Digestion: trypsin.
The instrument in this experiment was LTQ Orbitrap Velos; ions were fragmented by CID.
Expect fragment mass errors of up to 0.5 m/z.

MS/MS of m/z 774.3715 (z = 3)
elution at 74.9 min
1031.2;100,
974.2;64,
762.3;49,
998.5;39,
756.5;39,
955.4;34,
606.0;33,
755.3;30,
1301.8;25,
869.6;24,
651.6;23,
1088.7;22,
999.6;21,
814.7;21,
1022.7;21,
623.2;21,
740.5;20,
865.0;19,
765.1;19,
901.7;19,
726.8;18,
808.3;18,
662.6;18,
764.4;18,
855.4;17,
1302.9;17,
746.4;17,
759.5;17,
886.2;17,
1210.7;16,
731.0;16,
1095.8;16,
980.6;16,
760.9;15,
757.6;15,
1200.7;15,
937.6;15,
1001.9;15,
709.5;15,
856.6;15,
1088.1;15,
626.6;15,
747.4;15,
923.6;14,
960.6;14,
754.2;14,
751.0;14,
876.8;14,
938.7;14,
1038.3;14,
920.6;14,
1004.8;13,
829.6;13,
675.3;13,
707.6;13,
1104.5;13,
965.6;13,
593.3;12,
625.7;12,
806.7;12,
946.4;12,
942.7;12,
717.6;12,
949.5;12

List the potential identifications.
{"LFTDDRLYADIEEM[+15.9949]FADLK": "very high, 99%"}

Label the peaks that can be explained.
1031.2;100 [y17 2+],
974.2;64 [b16 2+],
762.3;49 [?],
998.5;39 [y8],
756.5;39 [?],
955.4;34 [?],
606.0;33 [b10 2+],
755.3;30 [?],
1301.8;25 [?],
869.6;24 [y7],
651.6;23 [?],
1088.7;22 [?],
999.6;21 [y8 13C],
814.7;21 [?],
1022.7;21 [?],
623.2;21 [?],
740.5;20 [y6],
865.0;19 [b14 2+],
765.1;19 [?],
901.7;19 [?],
726.8;18 [?],
808.3;18 [?],
662.6;18 [b11 2+],
764.4;18 [?],
855.4;17 [?],
1302.9;17 [?],
746.4;17 [?],
759.5;17 [?],
886.2;17 [?],
1210.7;16 [b10],
731.0;16 [?],
1095.8;16 [b9 or y18-H2O 2+],
980.6;16 [y16 2+ or y8-H2O],
760.9;15 [?],
757.6;15 [?],
1200.7;15 [?],
937.6;15 [?],
1001.9;15 [?],
709.5;15 [?],
856.6;15 [?],
1088.1;15 [b18 2+],
626.6;15 [?],
747.4;15 [?],
923.6;14 [?],
960.6;14 [?],
754.2;14 [?],
751.0;14 [?],
876.8;14 [?],
938.7;14 [?],
1038.3;14 [?],
920.6;14 [?],
1004.8;13 [?],
829.6;13 [?],
675.3;13 [?],
707.6;13 [?],
1104.5;13 [?],
965.6;13 [?],
593.3;12 [y5],
625.7;12 [?],
806.7;12 [?],
946.4;12 [?],
942.7;12 [?],
717.6;12 [?],
949.5;12 [?]

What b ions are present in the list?
b10, b11, b14, b16 and b18.

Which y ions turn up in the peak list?
y5, y6, y7, y8 and y17.

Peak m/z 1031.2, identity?
The ion y17 2+ gives the peak at m/z 1031.2; it corresponds to the last 17 residues (TDDRLYADIEEMFADLK), charge 2+.

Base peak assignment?
The signal at m/z 1031.2 is annotated y17 2+: the last 17 residues (TDDRLYADIEEMFADLK), charge 2+.